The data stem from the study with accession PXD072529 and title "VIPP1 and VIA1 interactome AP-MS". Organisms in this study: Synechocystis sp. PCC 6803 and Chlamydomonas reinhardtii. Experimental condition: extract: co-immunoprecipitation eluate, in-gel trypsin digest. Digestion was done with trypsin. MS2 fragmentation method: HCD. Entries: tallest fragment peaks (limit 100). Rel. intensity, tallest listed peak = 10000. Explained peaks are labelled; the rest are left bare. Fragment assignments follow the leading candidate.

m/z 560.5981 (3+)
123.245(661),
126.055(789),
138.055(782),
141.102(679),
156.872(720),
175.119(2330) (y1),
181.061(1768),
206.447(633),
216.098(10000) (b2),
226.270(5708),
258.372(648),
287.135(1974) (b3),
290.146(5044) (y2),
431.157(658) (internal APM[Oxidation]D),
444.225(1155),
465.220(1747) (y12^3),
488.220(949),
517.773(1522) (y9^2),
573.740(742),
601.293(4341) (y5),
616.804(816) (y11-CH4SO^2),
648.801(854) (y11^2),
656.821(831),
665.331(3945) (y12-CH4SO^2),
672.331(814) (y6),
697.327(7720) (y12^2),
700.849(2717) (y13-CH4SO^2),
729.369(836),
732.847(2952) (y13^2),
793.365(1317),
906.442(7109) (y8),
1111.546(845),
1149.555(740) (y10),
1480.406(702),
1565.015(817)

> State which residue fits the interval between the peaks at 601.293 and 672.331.
With a residue mass of 71.037, alanine (A) matches the gap of 71.038.

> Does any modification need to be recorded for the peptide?
Yes. Modification entry: oxidation on M5.

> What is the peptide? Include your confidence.
SQAPM[Oxidation]DKPHAPVDDR
P(correct): 0.99